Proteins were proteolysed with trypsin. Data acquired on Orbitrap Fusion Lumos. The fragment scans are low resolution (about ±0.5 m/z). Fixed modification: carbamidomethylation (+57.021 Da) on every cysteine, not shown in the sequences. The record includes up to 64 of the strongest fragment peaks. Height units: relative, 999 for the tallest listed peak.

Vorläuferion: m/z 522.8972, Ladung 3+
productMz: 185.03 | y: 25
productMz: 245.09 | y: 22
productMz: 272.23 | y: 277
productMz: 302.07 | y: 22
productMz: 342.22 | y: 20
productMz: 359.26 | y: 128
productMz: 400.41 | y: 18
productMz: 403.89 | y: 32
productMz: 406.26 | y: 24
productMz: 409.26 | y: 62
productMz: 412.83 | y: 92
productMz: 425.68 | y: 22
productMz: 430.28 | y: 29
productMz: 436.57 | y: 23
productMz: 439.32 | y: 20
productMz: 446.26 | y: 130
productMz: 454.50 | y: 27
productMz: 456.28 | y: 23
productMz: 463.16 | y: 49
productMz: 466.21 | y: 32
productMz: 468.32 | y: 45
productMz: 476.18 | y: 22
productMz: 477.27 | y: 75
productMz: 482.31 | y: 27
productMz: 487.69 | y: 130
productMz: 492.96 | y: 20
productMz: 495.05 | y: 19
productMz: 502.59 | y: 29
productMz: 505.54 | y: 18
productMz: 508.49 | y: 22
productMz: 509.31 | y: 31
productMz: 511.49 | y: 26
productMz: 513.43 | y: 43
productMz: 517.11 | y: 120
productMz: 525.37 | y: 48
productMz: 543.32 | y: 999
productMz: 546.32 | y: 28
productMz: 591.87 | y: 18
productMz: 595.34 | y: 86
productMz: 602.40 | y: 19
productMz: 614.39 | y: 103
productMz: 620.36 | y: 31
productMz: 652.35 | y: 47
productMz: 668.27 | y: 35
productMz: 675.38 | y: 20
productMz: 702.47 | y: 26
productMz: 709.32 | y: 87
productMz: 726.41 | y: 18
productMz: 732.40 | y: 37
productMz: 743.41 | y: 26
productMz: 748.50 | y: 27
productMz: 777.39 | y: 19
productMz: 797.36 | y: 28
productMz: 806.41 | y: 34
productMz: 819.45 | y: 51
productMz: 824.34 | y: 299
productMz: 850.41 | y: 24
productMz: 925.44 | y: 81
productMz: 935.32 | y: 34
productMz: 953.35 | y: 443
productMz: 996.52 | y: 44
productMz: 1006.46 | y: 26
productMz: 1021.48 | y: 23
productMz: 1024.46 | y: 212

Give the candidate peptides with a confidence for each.
  GVHDGEGGDEAPSPSR, 99%

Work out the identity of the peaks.
359.26,y3
446.26,y4
543.32,y5
272.23,y5^2
614.39,y6
743.41,y7
409.26,b4
466.21,b5
595.34,b6
652.35,b7
709.32,b8
824.34,b9
412.83,b9^2
953.35,b10
477.27,b10^2
1024.46,b11
525.37,y5-H2O
1006.46,b11-H2O
925.44,a10
517.11,p-H2O^3

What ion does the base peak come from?
The ion observed at m/z 543.32 is y5. It represents the last 5 residues (PSPSR), charge 1+.

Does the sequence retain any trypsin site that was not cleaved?
No missed cleavages.

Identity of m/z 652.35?
The ion observed at m/z 652.35 is b7. It represents the first 7 residues (GVHDGEG), charge 1+.